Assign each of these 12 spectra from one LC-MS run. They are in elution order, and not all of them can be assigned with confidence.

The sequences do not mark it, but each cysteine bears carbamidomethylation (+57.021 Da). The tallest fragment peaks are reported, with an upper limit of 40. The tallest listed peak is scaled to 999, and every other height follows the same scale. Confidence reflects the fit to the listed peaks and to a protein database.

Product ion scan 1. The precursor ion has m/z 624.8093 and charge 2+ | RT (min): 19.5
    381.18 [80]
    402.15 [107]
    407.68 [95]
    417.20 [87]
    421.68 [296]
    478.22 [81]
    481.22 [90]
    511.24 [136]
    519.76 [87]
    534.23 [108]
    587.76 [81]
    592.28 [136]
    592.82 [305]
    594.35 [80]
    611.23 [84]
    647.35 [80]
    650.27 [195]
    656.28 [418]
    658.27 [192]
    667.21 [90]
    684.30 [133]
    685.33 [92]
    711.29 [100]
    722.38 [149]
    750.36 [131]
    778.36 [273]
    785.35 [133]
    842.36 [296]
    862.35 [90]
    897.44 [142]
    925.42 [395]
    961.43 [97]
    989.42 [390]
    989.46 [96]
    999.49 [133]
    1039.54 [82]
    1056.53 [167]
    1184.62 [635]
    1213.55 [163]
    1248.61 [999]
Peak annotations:
722.38,y5
656.28,b6
842.36,b7 +W
421.68,b7^2+
989.42,b8 +F
1056.53,y9-CH4SO
592.28,b6-CH4SO
778.36,b7-CH4SO
925.42,b8-CH4SO
592.82,prec-CH4SO^2+
1248.61,prec
Top hit: KGM(ox)GHEWFIK - unlikely

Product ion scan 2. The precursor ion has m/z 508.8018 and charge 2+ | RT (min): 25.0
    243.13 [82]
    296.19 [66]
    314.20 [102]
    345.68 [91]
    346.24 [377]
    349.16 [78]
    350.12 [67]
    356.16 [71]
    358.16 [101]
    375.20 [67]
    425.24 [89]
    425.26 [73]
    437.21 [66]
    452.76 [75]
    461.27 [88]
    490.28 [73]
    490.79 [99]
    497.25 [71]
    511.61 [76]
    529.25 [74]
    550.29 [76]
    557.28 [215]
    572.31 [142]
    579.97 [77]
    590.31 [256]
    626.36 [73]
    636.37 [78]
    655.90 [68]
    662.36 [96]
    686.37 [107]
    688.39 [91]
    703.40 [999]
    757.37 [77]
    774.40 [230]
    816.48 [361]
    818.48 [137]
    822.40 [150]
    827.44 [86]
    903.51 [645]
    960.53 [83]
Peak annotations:
346.24,y3 +AKK
461.27,y4 +D
590.31,y5 +E
703.40,y6 +L
816.48,y7 +L
903.51,y8 +S
686.37,y6-NH3
358.16,internal LED
Top hit: ISLLEDAKK - confident
Error: -2.3 ppm

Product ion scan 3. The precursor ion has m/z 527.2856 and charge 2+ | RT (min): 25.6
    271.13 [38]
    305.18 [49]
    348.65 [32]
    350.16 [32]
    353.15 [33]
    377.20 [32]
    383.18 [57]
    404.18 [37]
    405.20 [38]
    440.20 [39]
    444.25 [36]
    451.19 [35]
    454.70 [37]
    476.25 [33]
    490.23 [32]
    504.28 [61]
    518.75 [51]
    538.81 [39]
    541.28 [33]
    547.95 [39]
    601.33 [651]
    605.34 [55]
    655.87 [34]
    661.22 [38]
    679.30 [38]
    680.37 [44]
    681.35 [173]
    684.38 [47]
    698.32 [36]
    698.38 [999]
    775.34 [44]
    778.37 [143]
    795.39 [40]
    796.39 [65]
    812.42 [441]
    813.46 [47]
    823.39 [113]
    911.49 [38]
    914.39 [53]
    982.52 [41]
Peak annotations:
504.28,y4
601.33,y5 +P
698.38,y6 +P
812.42,y7 +N
911.49,y8 +V
982.52,y9 +A
680.37,y6-H2O
681.35,y6-NH3
795.39,y7-NH3
Top hit: AAVNPPLTDR - confident
Error: -4.6 ppm

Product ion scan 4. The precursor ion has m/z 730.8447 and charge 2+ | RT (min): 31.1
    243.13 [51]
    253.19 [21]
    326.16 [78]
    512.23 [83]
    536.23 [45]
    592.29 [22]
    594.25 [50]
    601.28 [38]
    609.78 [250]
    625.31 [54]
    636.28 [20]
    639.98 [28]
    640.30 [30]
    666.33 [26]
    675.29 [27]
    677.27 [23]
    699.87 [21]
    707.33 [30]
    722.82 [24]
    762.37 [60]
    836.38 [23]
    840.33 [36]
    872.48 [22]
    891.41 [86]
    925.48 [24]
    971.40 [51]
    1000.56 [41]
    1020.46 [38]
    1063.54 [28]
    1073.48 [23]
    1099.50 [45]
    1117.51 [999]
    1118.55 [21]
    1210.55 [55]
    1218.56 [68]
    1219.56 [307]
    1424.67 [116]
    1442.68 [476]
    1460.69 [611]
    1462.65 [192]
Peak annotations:
1020.46,y9
1117.51,y10 +P
1218.56,y11 +T
609.78,y11^2+
666.33,y12^2+ +L
243.13,b2 +EL
925.48,b8
1099.50,y10-H2O
326.16,b3-H2O
1460.69,prec
Top hit: ELTPRNDVSDESV - probable
Error: -2.9 ppm

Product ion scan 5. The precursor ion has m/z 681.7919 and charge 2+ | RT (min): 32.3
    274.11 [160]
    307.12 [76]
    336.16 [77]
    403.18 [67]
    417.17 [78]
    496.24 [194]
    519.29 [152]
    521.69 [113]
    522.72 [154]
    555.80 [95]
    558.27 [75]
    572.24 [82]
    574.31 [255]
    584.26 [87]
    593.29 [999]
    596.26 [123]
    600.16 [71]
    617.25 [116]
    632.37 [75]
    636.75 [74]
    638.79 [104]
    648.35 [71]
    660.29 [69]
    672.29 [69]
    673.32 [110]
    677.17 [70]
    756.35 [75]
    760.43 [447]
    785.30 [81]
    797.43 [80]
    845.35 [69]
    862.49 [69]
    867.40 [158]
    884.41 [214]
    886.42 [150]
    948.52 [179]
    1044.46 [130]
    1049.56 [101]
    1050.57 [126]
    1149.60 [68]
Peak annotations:
496.24,y4
593.29,y5 +P
756.35,y6 +Y
884.41,y7 +Q
1044.46,y8 +C
522.72,y8^2+
596.26,y9^2+ +F
867.40,y7-NH3
Top hit: GNFCQYPYADK - confident
Error: -1.3 ppm

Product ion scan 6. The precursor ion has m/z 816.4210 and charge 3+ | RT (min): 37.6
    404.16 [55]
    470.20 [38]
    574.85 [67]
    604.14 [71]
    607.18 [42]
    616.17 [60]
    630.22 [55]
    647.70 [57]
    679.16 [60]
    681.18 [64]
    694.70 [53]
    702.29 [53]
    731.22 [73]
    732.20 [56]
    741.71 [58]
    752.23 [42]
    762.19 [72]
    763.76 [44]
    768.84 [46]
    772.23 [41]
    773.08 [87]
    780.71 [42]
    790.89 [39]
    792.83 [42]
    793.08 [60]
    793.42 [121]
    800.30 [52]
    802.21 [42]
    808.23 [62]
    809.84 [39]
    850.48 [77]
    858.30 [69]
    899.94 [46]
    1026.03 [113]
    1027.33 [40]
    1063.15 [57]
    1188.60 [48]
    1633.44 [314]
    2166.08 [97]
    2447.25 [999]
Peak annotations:
850.48,y8
574.85,y11^2+ +AKV
1026.03,y18^2+
2166.08,y19 +D
1188.60,y21^2+ +PI
2447.25,prec
Top hit: APIDSYQNCHLAKVPAHAVVTR - possible

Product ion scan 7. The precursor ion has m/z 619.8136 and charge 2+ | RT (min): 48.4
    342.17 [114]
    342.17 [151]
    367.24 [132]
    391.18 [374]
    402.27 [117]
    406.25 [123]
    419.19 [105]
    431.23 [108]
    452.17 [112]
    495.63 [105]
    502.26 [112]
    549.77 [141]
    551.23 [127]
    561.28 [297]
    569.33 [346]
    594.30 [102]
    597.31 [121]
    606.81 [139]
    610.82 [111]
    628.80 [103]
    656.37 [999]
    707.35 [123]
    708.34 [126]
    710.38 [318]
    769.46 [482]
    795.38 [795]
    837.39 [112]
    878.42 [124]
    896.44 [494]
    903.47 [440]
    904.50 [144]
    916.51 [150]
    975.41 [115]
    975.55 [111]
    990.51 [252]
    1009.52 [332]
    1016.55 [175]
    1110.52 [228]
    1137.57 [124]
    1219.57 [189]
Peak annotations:
391.18,y3 +DEK
561.28,y5 +GL
708.34,y6 +F
795.38,y7 +S
896.44,y8 +T
1009.52,y9 +L
1137.57,y10 +Q
878.42,y8-H2O
610.82,prec-H2O^2+
Top hit: TQLTSFGLDEK - confident
Error: -5.2 ppm

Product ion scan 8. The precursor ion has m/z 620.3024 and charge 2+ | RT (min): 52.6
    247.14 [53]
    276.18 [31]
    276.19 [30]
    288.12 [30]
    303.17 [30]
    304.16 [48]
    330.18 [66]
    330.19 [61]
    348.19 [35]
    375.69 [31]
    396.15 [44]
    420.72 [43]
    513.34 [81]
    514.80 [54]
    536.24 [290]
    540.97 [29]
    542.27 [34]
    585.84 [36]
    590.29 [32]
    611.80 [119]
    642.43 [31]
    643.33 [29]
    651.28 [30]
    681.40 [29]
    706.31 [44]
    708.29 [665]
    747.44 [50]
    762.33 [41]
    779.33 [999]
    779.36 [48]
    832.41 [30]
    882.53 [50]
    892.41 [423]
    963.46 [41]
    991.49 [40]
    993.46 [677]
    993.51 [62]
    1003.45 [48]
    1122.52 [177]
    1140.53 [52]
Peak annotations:
892.41,y8
993.46,y9 +T
1140.53,y10 +F
247.14,b2 +VF
348.19,b3 +T
1122.52,y10-H2O
330.18,b3-H2O
Top hit: VFTTQSNAESR - unlikely

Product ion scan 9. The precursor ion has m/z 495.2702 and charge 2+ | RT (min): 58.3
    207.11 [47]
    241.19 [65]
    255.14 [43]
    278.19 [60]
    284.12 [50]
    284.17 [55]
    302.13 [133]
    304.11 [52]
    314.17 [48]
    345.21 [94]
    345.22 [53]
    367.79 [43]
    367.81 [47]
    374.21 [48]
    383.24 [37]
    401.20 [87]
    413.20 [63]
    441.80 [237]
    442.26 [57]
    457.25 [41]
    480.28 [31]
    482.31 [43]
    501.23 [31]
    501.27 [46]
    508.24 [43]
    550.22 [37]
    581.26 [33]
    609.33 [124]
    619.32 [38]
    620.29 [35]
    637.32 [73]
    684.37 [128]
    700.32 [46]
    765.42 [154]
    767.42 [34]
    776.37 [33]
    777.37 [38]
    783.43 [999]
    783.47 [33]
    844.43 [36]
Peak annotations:
284.17,y2 +HK
383.24,y3 +V
482.31,y4 +V
508.24,b4
Top hit: HCPIVVHK - possible

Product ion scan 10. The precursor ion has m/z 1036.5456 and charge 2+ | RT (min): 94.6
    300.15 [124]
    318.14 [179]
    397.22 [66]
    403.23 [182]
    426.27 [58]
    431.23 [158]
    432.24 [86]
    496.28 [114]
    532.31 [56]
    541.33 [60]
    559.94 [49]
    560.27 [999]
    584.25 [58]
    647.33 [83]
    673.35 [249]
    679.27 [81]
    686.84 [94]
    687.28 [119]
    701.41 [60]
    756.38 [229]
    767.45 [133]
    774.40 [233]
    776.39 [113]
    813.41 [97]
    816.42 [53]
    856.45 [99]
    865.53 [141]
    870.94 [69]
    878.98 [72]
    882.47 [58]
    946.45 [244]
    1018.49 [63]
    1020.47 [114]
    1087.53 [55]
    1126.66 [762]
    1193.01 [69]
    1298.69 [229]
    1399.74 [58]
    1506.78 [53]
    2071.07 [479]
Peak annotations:
1298.69,y12
1399.74,y13 +T
318.14,b3 +GYP
560.27,b5 +EI
673.35,b6 +L
774.40,b7 +T
756.38,b7-H2O
431.23,internal TVMV
Top hit: GYPEILTVMVGAHDLKNSK - possible

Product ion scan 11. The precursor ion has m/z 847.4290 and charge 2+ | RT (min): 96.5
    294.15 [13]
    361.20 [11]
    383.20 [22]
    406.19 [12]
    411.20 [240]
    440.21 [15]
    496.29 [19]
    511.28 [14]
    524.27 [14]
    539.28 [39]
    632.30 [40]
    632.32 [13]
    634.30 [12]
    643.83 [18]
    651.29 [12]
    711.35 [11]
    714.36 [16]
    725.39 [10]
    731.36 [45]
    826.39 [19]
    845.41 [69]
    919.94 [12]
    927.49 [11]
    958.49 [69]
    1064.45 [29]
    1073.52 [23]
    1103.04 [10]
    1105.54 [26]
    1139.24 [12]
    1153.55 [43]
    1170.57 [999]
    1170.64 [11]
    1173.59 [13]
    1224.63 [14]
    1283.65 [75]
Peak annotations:
1073.52,y9
1170.57,y10 +P
1283.65,y11 +I
524.27,b5
731.36,y6-NH3
1153.55,y10-NH3
Top hit: HSSVIPSTHLMEEVK - possible

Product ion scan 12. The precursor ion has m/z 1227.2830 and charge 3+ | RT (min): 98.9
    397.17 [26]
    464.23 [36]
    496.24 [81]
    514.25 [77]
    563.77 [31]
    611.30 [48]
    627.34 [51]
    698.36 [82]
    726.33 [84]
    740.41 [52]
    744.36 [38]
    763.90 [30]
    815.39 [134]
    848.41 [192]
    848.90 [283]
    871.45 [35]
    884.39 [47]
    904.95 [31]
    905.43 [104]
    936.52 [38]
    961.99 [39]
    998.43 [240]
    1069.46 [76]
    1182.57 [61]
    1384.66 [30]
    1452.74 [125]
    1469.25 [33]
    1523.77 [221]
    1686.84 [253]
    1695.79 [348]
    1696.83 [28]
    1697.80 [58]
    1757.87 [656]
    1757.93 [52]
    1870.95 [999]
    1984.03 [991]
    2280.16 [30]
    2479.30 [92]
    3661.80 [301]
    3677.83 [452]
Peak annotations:
464.23,y4
611.30,y5 +F
726.33,y6 +D
884.39,y8 +SA
998.43,y9 +N
1069.46,y10 +A
1182.57,y11 +I
1695.79,y16
848.41,y16^2+
904.95,y17^2+ +L
744.36,b7
815.39,b8 +A
1452.74,b14
1523.77,b15 +A
1686.84,b16 +Y
1757.87,b17 +A
1870.95,b18 +I
1984.03,b19 +L
2280.16,b22-NH3
2479.30,b24-H2O
514.25,internal PSETV
Top hit: LTVSPDMAPDVQVVAYAILPSETVIANSADFSTEK via the M+1 peak - probable

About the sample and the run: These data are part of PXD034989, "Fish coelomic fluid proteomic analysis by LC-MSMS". The proteins underwent trypsin digestion. Instrument for these spectra: timsTOF Pro.